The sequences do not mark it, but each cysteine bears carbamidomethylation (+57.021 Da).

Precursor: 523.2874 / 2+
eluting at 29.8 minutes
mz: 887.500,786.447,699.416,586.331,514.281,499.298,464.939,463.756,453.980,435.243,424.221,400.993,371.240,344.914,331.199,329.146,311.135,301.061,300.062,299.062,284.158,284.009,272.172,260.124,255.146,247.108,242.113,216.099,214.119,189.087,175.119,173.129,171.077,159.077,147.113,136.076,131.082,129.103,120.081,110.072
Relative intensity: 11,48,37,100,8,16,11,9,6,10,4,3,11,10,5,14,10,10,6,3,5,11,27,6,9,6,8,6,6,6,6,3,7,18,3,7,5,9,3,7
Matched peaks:
a2	131.08
b2	159.08
int TS-H2O	171.08
y1	175.12
int TS	189.09
int SQ	216.10
b3-H2O	242.11
y2-NH3	255.15
b3	260.12
y2	272.17
b4-H2O	329.15
y3	371.24
y8-H2O++	435.24
y9-H2O++	463.76
y4	499.30
p-H2O++	514.28
y5	586.33
y6	699.42
y7	786.45
y8	887.50
Candidate: TGTSISQVPR
Confidence in the match: near certain, 99%
Mods: none; Calculated mass: 1044.5564 Da; Intensity explained: 74%; From protein: Evolutionarily conserved signaling intermediate in Toll pathway, mitochondrial (ECSIT, Q9BQ95); Position in protein: 26-35; Order not shown by the fragments: T1-G2

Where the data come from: The sample was sourced from Homo sapiens. The fragments were produced by HCD.